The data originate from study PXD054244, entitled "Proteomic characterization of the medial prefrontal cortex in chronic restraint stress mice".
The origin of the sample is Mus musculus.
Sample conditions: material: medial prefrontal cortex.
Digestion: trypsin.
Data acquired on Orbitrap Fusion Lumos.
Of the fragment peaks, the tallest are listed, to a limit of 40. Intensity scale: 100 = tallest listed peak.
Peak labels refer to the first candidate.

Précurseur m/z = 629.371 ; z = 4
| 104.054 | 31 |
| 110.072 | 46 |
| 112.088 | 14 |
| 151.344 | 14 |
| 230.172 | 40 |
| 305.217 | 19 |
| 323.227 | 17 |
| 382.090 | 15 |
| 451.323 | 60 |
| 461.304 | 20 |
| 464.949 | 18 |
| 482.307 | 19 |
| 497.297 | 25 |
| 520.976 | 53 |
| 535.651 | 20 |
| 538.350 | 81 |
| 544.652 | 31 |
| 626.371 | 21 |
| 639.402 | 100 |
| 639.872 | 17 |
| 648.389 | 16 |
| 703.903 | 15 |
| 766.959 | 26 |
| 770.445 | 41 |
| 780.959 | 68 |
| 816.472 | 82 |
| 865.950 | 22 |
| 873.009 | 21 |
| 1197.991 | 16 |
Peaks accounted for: 451.323 [y1], 538.350 [y2], 639.402 [y3], 770.445 [y4], 648.389 [b6^2+], 464.949 [b7^3+], 497.297 [b8^3+], 780.959 [b9^2+], 520.976 [b9^3+], 816.472 [b10^2+], 544.652 [b10^3+], 873.009 [b11^2+], 639.872 [b6-NH3^2+], 104.054 [imm M], 112.088 [imm R-NH3], 305.217 [intact tag]
Top hit: [TMTpro]-RGDK[TMTpro]ETPPAALMTSK[TMTpro] 99%
Formula: C91[13C]21H191N23[15N]6O32S | Theoretical neutral mass: 2513.4457 Da | Backbone bonds with an ion: 9 of 14 | Species: Mus musculus | Order not shown by the fragments: R1-T6